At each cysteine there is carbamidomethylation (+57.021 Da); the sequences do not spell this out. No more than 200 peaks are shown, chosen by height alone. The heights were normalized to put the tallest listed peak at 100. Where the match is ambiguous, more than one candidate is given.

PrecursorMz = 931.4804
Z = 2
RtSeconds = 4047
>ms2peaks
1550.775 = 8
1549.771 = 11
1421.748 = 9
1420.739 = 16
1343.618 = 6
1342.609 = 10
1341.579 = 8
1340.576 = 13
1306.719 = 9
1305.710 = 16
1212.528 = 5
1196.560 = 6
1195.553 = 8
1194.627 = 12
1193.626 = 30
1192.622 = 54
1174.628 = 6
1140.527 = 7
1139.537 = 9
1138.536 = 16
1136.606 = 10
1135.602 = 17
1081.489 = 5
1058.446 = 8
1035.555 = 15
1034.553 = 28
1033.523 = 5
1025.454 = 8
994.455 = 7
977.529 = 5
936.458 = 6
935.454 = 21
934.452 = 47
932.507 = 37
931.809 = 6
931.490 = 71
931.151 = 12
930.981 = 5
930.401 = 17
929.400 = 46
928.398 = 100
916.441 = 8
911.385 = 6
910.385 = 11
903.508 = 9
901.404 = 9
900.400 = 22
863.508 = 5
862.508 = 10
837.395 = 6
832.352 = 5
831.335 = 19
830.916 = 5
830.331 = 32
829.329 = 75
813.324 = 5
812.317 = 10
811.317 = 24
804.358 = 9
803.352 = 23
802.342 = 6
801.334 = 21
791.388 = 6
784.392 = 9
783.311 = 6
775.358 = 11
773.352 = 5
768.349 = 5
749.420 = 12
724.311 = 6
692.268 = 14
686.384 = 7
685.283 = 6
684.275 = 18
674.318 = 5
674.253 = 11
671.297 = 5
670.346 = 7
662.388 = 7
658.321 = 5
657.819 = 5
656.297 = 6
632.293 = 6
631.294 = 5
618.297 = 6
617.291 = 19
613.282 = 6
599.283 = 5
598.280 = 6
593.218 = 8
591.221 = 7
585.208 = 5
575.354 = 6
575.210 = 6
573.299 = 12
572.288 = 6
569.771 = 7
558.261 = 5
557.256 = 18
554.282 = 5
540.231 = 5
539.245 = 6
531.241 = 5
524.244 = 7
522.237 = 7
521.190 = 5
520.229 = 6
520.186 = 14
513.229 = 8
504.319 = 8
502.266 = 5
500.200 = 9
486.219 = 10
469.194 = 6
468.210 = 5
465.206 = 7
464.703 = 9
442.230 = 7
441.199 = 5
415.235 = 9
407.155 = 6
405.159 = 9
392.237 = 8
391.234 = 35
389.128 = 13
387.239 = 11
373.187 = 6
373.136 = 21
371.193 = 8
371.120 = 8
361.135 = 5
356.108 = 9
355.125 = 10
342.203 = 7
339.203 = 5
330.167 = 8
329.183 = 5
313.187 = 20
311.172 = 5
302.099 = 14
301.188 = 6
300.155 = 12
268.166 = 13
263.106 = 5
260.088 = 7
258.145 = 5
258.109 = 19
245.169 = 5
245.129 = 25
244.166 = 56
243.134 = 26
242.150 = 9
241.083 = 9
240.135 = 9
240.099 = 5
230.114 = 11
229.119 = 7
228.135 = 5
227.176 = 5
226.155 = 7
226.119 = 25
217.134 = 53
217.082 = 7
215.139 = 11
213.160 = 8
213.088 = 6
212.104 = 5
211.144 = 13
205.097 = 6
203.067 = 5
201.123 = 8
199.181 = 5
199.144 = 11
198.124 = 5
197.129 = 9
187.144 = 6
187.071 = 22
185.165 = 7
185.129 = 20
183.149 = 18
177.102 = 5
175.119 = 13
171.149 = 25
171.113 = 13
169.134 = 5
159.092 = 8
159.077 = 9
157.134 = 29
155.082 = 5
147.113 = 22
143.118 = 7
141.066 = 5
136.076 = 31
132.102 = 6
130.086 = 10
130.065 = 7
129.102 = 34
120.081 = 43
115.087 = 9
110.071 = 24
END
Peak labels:
| m/z | ion |
|---|---|
| 120.08 | immonium F |
| 129.10 | y1-H2O |
| 130.09 | y1-NH3 |
| 147.11 | y1 |
| 157.13 | a2 |
| 185.13 | b2 |
| 226.16 | y2-H2O |
| 244.17 | y2 |
| 245.17 | y2 M+1 |
| 313.19 | b3 |
| 329.18 | int. LGTG |
| 355.13 | int. QED-H2O |
| 371.19 | int. LQE |
| 373.14 | int. QED |
| 391.23 | y3 |
| 392.24 | y3 M+1 |
| 442.23 | b4 |
| 486.22 | int. LQED |
| 504.32 | y4 |
| 539.25 | b5-H2O |
| 540.23 | b5-NH3 |
| 557.26 | b5 |
| 558.26 | b5 M+1 |
| 575.35 | y5 |
| 662.39 | y6 |
| 670.35 | b6 |
| 749.42 | y7 |
| 830.92 | y16-NH3++ |
| 862.51 | y8 |
| 863.51 | y8 M+1 |
| 977.53 | y9 |
| 1034.55 | y10 |
| 1035.56 | y10 M+1 |
| 1135.60 | y11 |
| 1136.61 | y11 M+1 |
| 1192.62 | y12 |
| 1193.63 | y12 M+1 |
| 1194.63 | y12 M+2 |
| 1305.71 | y13 |
| 1306.72 | y13 M+1 |
| 1420.74 | y14 |
| 1421.75 | y14 M+1 |
| 1549.77 | y15 |
| 1550.78 | y15 M+1 |
Match: ALQEDLGTGDLSSAIFPK
Confidence: 99%
Precursor error: -0.4 ppm
Matched intensity: 27%
Order taken from the database: A1-L2

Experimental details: Proteolytic enzyme: trypsin. The instrument in this experiment was Orbitrap Exploris 480; ions were fragmented by HCD.